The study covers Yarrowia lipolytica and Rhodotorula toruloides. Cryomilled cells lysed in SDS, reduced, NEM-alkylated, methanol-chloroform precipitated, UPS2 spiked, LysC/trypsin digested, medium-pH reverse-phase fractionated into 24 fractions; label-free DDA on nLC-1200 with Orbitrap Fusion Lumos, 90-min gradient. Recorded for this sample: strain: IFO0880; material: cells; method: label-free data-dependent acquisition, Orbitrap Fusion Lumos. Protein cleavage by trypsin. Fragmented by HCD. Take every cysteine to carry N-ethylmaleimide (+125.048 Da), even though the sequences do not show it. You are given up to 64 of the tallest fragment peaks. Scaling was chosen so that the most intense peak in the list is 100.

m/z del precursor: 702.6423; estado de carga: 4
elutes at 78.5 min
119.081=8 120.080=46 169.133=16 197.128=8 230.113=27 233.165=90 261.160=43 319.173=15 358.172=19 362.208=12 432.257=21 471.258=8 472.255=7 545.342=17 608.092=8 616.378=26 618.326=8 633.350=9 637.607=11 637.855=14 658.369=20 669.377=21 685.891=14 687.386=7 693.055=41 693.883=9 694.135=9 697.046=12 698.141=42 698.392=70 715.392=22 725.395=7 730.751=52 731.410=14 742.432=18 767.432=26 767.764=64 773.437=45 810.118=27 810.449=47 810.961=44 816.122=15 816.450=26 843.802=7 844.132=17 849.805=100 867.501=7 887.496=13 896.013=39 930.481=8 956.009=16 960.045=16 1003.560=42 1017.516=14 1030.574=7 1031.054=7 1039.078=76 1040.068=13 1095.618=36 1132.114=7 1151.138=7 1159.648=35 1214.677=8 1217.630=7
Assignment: FLTQQIASQGIHIRPASETLALLSGR (0.99)
Chemical formula: C124H207N37O37
Theoretical neutral mass: 2806.5454 Da
Mass error: -1.9 ppm
Share of listed intensity explained: 75%
Backbone bonds with an ion: 18 of 25
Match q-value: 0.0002
Interpreted peaks:
y24+++ 849.81
a2 233.17
y20++ 1039.08
precursor-NH3++++ 698.39
y21+++ 730.75
Imm-F 120.08
y22+++ 773.44
y15++ 810.96
b2 261.16
precursor-H2O++++ 698.14
y19++ 1003.56
y20+++ 693.06
y17++ 896.01
y21++ 1095.62
y22++ 1159.65
internal TQ 230.11
y23+++ isotope 816.45
y6 616.38
y19+++ 669.38
y4 432.26
internal TQQ 358.17
y14++ 742.43
y5 545.34
y18++ 960.05
y23+++ 816.12
y3 319.17
y24++++ isotope 637.86
b6 731.41
y13++ 685.89
y25+++ 887.50
b3 362.21
y24++++ 637.61
internal LTQQ 471.26
b5 618.33
y12 1214.68
y16++ 867.50
b4-H2O 472.26
b21++ 1132.11
b19-H2O++ 1031.05
y22-NH3++ 1151.14
y20-NH3++ 1030.57